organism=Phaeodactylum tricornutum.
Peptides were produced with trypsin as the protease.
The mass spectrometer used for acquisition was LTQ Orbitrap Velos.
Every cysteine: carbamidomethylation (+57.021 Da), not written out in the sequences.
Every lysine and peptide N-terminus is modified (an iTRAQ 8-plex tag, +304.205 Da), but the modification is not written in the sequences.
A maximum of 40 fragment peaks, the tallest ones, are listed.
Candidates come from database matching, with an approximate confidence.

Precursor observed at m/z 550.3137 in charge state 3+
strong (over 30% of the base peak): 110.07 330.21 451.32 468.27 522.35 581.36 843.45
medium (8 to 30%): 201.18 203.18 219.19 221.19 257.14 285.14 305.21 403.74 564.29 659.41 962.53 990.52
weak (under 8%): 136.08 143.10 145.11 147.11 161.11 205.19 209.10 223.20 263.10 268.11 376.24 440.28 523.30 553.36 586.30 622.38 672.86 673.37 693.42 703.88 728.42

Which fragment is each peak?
{"451.32": "y1 +K", "522.35": "y2 +A", "659.41": "y3 +H", "330.21": "y3 2+", "403.74": "y4 2+ +F", "468.27": "b1 +Y", "581.36": "b2 +I", "728.42": "b3 +F", "843.45": "b4 +D", "990.52": "b5 +F", "564.29": "b6 2+ +H", "440.28": "a1", "553.36": "a2", "962.53": "a5", "209.10": "internal HA", "257.14": "internal FH-CO", "263.10": "internal FD", "285.14": "internal FH", "110.07": "immonium H", "136.08": "immonium Y", "305.21": "whole tag"}

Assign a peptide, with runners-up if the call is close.
YIFDFHAK
ID confidence: very high

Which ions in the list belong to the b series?
b1, b2, b3, b4, b5 and b6.

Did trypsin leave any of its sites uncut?
No missed cleavages.